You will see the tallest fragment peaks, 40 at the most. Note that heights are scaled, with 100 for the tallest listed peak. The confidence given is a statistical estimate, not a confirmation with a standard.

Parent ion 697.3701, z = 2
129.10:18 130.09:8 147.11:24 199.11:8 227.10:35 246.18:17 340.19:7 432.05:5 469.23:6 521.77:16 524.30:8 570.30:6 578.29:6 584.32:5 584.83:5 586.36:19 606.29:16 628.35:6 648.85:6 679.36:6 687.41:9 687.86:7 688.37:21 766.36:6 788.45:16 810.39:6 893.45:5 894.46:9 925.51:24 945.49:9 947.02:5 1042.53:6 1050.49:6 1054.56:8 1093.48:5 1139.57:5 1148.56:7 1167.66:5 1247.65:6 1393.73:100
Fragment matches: [(147.11, "y1"), (246.18, "y2"), (586.36, "y6"), (687.41, "y7"), (788.45, "y8"), (925.51, "y9"), (1054.56, "y10"), (584.32, "y11++"), (648.85, "y12++"), (227.10, "b2"), (340.19, "b3"), (469.23, "b4"), (606.29, "b5"), (1148.56, "b11"), (129.10, "y1-H2O"), (130.09, "y1-NH3"), (199.11, "a2"), (578.29, "a5"), (688.37, "p-H2O++"), (1393.73, "p")]
First choice: PEIEHTTPSGVVK, probability 0.99
PTMs: none | Elemental formula: C61H100N16O21 | Calculated mass: 1392.7249 Da | Precursor error: +0.5 ppm | Intensity explained: 73% | Protein: NPC intracellular cholesterol transporter 1 isoform X1 (LOC113497190, A0A7E5VWB4) | Position in protein: 454-466 | Species: Trichoplusia ni

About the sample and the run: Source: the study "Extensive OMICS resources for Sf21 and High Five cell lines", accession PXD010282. Organisms in this study: Spodoptera frugiperda and Trichoplusia ni. Sample details: strain: High Five; material: cells; extract: tryptic peptides, high pH reversed-phase prefractionated; method: MaxQuant Andromeda peak list, HCD FTMS. The peptides come from proteins digested with trypsin. Charge deconvolution was applied to those fragments whose charge was readable.